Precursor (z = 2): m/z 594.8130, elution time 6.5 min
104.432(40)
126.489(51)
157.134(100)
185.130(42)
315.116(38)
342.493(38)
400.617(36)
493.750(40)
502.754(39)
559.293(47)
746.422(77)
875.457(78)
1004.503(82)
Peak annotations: a2 at 157.134 | b2 at 185.130 | y8-H2O++ at 493.750 | y8++ at 502.754 | y9++ at 559.293 | y6 at 746.422 | y7 at 875.457 | y8 at 1004.503
Candidate: ALEENSELRK
Assignment confidence: 90%
Calculated mass: 1187.6146 Da; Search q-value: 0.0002; Protein match: DNA polymerase III subunit alpha (CPZ25_007790, A0A4P9C9A8); Position in protein: 474-483; Taxon: Eubacterium maltosivorans; Precursor neutral mass: 1187.611 Da

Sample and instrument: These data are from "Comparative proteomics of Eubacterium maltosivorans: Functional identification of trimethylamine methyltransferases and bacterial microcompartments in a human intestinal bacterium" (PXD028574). The sample was sourced from Eubacterium maltosivorans. Conditions of this sample: material: cells; medium: basal medium with 2.5 g/L peptone and 2.5 g/L yeast extract; time: late exponential phase. The peptides come from proteins digested with trypsin. Spectra were recorded on Orbitrap Exploris 480 using HCD fragmentation.